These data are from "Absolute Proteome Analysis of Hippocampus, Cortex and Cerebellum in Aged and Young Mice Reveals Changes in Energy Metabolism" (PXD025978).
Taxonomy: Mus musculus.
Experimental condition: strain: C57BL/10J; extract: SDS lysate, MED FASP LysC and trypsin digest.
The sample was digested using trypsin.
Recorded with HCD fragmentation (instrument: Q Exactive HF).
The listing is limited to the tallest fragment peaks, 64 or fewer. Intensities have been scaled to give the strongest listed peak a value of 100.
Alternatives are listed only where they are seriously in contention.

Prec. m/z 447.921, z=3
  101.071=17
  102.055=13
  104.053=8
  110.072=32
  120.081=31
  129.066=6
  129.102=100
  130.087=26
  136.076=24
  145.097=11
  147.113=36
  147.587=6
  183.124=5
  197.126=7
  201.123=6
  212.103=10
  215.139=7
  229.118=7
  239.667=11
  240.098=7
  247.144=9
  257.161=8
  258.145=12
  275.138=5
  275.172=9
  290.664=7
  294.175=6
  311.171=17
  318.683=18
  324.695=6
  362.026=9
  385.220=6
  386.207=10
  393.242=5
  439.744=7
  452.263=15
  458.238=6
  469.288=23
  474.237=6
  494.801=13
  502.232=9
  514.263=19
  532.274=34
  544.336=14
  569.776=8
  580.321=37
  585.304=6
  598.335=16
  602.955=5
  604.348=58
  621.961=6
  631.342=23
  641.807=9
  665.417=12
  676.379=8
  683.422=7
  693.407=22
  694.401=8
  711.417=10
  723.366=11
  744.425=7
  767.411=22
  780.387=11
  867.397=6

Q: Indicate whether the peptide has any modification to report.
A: Negative.

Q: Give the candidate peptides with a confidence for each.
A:
* EIRAQLVEQQK	99%

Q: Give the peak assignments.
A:
m/z 101.07: immonium Q
m/z 102.06: a1
m/z 129.10: y1-18
m/z 130.09: y1-17
m/z 147.11: y1
m/z 215.14: a2
m/z 257.16: y2-18
m/z 258.15: y2-17
m/z 275.17: y2
m/z 290.66: b5-18(2+)
m/z 385.22: y3-18
m/z 386.21: y3-17
m/z 452.26: b4-18
m/z 469.29: internal-IRAQ
m/z 514.26: y4-18
m/z 532.27: y4
m/z 580.32: b5-18
m/z 598.34: b5
m/z 631.34: y5
m/z 683.42: a6
m/z 693.41: b6-18
m/z 711.42: b6
m/z 744.43: y6

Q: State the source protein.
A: SLIT-ROBO Rho GTPase-activating protein 1 (Srgap1, Q91Z69), residues 23 to 33.

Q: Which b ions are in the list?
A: b5 and b6.